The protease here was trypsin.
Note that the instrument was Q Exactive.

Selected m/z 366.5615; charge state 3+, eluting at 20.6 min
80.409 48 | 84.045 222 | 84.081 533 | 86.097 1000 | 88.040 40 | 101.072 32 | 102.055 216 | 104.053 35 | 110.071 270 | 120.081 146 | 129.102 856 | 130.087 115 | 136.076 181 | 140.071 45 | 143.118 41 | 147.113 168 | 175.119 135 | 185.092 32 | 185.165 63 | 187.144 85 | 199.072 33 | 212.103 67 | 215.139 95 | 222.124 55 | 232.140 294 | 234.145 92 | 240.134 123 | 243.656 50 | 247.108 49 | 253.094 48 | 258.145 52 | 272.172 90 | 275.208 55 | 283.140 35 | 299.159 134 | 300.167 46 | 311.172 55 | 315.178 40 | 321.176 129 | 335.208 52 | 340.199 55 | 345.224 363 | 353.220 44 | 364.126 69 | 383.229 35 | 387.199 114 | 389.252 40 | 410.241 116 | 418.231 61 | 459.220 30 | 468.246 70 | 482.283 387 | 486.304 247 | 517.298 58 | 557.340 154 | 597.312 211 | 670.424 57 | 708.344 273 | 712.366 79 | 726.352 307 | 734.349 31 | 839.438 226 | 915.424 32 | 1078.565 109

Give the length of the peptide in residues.
10 residues.

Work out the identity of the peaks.
imm. Q-NH3	84.045
imm. K-NH3	84.081
imm. L/I	86.097
a1	101.072
y1-H2O	129.102
y1-NH3	130.087
y1	147.113
b2-H2O	212.103
y4^2	243.656
y2	275.208
internal-APN	283.140
b3-H2O	311.172
internal-PNK	340.199
y3	389.252
b4-H2O	410.241
y4	486.304
y5	557.340
y6	670.424

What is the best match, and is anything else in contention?
  QTVVIAPNKK [99%]
Apparently also in the isolation window: EKLEDHIGR (3+), giving y1 175.119, y2 232.140, b2 258.145, y3 345.224, y4 482.283, y5 597.312, y6 726.352, y7 839.438